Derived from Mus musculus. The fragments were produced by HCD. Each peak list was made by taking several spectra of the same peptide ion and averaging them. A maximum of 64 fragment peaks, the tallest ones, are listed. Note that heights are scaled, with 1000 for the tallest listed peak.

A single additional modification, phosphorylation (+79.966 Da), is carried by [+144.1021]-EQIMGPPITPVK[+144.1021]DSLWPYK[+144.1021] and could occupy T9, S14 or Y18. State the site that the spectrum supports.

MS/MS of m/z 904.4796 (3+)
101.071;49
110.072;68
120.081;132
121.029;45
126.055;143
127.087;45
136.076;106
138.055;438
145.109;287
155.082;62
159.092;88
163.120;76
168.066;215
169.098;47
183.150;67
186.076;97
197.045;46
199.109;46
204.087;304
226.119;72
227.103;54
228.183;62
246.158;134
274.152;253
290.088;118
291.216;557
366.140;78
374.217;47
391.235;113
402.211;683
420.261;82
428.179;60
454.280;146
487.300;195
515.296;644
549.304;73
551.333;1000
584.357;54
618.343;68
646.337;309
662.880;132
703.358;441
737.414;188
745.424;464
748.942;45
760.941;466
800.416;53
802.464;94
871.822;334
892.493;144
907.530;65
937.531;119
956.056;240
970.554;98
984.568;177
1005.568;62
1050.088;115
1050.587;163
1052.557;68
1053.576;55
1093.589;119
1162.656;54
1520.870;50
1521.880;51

It is T9, and not S14, that fits y8++ at 662.880, y10++ at 760.941 and y6 at 937.531. The modification must be on T9, not on Y18, to fit y3 at 551.333, y4 at 737.414 and y10++ at 760.941. The site is T9: [+144.1021]-EQIMGPPIT[+79.9663]PVK[+144.1021]DSLWPYK[+144.1021].

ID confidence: 99%
Fragment annotation: 291.22 y1; 454.28 y2; 551.33 y3; 737.41 y4; 937.53 y6; 1052.56 y7; 662.88 y8++; 1520.87 y10; 760.94 y10++; 274.15 b1; 402.21 b2; 515.30 b3; 646.34 b4; 703.36 b5; 800.42 b6; 802.46 y11-H3PO4++; 907.53 y13-H3PO4++; 956.06 y14-H3PO4++; 984.57 y15-H3PO4++; 1050.09 y16-H3PO4++; 1093.59 b9-H3PO4; 246.16 a1; 374.22 a2; 487.30 a3; 618.34 a4; 871.82 precursor-H3PO4+++; 127.09 int(GP-CO); 155.08 int(GP); 584.36 int(PVK[+144.1021]D); 101.07 imm Q; 136.08 imm Y; 159.09 imm W; 145.11 cleaved tag; 1050.59 y16-H3PO4++ M+1; 1053.58 y7 M+1; 1521.88 y10 M+1